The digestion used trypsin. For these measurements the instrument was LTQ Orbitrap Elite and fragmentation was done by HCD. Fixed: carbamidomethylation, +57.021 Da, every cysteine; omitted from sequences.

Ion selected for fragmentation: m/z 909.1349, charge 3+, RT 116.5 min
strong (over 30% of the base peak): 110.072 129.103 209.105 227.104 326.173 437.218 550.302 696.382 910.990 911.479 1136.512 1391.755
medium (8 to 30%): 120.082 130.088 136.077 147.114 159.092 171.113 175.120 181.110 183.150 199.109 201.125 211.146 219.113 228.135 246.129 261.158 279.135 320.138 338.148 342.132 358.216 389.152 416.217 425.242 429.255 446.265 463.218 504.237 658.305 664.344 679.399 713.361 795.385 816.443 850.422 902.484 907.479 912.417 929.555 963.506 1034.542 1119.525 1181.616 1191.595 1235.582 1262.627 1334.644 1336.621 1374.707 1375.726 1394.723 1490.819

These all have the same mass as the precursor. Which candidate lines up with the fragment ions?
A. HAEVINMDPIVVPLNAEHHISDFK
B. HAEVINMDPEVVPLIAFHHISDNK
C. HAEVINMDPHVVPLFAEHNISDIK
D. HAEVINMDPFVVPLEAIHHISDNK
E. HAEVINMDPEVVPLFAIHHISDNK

Best fit: E
Matched b and y ions stand at 9 for A, 20 for B, 10 for C, 15 for D and 22 for E.

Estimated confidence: 0.99
Peak assignments:
m/z 110.07: Imm-H
m/z 120.08: Imm-F
m/z 129.10: y1-H2O
m/z 130.09: y1-NH3
m/z 147.11: y1
m/z 181.11: a2
m/z 183.15: int PL-CO
m/z 199.11: int PE-CO
m/z 201.13: int IS
m/z 209.11: b2
m/z 211.15: int PL
m/z 219.11: b4(2+)
m/z 227.10: int PE
m/z 228.14: int IN
m/z 261.16: y2
m/z 320.14: b3-H2O
m/z 326.17: int PEV
m/z 338.15: b3
m/z 342.13: int DPE
m/z 358.22: int PLF
m/z 425.24: int PEVV
m/z 429.26: int PLFA
m/z 437.22: b4
m/z 463.22: y4
m/z 504.24: b9(2+)
m/z 550.30: b5
m/z 664.34: b6
m/z 679.40: int PLFAIH
m/z 696.38: y12(2+)
m/z 713.36: y6
m/z 795.39: b7
m/z 850.42: y7
m/z 963.51: y8
m/z 1034.54: y9
m/z 1136.51: b10
m/z 1181.62: y10
m/z 1235.58: b11
m/z 1334.64: b12
m/z 1391.76: y12
m/z 1490.82: y13